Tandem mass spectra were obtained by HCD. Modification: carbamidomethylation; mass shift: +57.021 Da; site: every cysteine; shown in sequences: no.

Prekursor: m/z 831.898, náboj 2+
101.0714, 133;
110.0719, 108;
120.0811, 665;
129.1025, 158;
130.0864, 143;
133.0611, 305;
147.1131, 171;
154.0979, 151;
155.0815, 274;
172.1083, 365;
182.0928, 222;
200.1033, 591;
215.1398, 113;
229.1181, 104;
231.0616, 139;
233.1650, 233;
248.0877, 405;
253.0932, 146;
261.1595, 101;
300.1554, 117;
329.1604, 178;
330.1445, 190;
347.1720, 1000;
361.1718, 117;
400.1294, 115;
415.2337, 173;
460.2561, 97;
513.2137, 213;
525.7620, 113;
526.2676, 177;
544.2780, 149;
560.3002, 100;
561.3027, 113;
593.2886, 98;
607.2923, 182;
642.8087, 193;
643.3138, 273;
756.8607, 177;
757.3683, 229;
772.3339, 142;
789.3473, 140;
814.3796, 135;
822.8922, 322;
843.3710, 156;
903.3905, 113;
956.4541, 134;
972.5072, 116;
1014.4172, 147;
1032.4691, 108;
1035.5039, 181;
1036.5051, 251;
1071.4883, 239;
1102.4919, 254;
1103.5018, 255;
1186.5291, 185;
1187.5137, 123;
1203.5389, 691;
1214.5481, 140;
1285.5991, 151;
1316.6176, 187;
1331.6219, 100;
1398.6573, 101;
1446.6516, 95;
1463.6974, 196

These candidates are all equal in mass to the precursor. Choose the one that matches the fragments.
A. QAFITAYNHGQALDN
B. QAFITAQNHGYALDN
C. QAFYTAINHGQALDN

B - QAFITAQNHGYALDN. Counting the matched b and y ions gives 11 for A, 13 for B and 7 for C.

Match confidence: 99%
Identified fragments: 347.1720: b3; 1203.5389: y11; 120.0811: immonium F; 200.1033: b2; 248.0877: y2; 172.1083: a2; 822.8922: p-H2O^2; 133.0611: y1; 643.3138: b12-H2O^2+i; 1103.5018: y10+i; 1102.4919: y10; 233.1650: int FI-CO; 757.3683: b14-H2O^2+i; 182.0928: b2-H2O; 1463.6974: y13; 642.8087: b12-H2O^2; 330.1445: b3-NH3; 1316.6176: y12; 607.2923: b11-H2O^2; 329.1604: b3-H2O; 756.8607: b14-H2O^2; 1285.5991: b12-NH3; 544.2780: b5-NH3; 1014.4172: y9-NH3; 772.3339: y7-NH3; 789.3473: y7; 1214.5481: b11-NH3; 231.0616: y2-NH3; 101.0714: a1; 300.1554: int ALD; 361.1718: y3; 525.7620: b10-H2O^2; 215.1398: int IT; 561.3027: b5; 903.3905: y8; 110.0719: immonium H; 229.1181: int LD; 261.1595: int FI; 460.2561: b4; 1446.6516: y13-NH3